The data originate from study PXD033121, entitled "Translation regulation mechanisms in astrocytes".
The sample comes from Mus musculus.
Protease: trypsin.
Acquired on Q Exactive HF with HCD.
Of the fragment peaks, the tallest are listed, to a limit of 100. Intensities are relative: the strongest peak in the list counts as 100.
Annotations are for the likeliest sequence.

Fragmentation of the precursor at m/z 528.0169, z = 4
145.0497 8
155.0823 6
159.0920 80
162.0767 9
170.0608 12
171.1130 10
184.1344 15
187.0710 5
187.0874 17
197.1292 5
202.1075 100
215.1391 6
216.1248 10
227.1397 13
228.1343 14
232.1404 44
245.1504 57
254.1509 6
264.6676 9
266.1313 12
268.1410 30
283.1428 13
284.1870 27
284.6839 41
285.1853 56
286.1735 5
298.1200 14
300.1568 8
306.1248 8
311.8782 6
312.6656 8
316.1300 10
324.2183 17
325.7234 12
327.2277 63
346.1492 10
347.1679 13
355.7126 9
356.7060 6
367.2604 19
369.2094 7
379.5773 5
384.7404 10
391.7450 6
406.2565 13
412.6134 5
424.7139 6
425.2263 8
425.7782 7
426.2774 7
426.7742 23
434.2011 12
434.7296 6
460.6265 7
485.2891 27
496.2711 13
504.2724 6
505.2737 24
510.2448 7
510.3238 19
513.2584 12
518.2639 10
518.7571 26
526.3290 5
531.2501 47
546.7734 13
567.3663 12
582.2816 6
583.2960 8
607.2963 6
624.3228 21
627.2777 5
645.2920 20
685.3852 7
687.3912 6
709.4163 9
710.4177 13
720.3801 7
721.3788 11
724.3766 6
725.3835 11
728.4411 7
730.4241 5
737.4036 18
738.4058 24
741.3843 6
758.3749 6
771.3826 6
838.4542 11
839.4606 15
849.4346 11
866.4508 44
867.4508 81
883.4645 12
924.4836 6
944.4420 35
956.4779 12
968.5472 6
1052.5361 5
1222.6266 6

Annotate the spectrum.
232.14 (y2); 347.17 (y3); 434.20 (y4); 531.25 (y5); 266.13 (y5^2); 645.29 (y6); 758.37 (y7); 944.44 (y9); 624.32 (b6); 312.67 (b6^2); 737.40 (b7); 369.21 (b7^2); 866.45 (b8); 1052.54 (b9); 1222.63 (b11); 627.28 (y6-H2O); 268.14 (b2-NH3); 607.30 (b6-NH3); 720.38 (b7-NH3); 849.43 (b8-NH3); 424.71 (b8-H2O^2); 518.26 (b9-NH3^2); 724.38 (b13-NH3^2); 709.42 (a7); 838.45 (a8); 283.14 (internal PGQ); 300.16 (internal GLE); 159.09 (Imm-W)

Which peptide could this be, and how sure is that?
QRPGQGLEWIGEINPSN(deam)GR (confidence 99%)